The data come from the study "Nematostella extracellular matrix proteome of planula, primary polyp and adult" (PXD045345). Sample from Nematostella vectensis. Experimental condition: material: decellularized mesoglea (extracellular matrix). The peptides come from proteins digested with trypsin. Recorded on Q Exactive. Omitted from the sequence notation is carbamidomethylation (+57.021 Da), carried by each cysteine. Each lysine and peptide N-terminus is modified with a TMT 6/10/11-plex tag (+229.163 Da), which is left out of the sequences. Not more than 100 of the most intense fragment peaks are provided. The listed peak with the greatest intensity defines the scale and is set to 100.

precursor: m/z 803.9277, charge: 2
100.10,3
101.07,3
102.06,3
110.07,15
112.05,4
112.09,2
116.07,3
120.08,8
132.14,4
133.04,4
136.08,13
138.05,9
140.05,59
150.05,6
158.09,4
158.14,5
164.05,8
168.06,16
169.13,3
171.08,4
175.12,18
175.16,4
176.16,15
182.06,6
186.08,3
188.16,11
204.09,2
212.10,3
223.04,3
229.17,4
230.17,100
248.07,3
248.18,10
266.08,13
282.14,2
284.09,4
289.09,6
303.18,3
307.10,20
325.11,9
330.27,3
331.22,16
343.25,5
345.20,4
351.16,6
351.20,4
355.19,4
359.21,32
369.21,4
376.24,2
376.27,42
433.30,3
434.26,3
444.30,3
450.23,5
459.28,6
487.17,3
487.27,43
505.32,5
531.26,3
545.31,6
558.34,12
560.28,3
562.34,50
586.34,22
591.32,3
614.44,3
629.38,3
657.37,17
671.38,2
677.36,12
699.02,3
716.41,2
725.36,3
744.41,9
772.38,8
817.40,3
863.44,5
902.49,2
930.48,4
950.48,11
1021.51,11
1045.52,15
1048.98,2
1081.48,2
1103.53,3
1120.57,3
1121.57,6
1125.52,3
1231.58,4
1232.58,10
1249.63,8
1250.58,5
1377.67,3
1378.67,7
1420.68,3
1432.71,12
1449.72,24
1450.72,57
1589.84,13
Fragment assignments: 230.17: whole tag | 562.34: y(3) | 487.27: b(2) | 376.27: y(1) | 359.21: b(1) | 586.34: b(3) | 657.37: b(4) | 331.22: a(1) | 1045.52: b(7) | 677.36: y(4) | 558.34: a(3) | 950.48: y(6) | 1021.51: y(7) | 744.41: b(5) | 459.28: a(2) | 545.31: y(3)-NH3 | 863.44: y(5) | 505.32: y(2) | 930.48: b(6) | 1231.58: b(9) | 101.07: immonium Q | 629.38: a(4) | 102.06: immonium E | 1120.57: y(8) | 902.49: a(6) | 716.41: a(5)
Top hit: EQVASWDGEK (99%)
Modified residues: only the fixed ones
Intensity explained: 44%
Bonds covered: 9 of 9
From protein: Ubiquitin carboxyl-terminal hydrolase (NEMVEDRAFT_v1g78936, A7REZ3)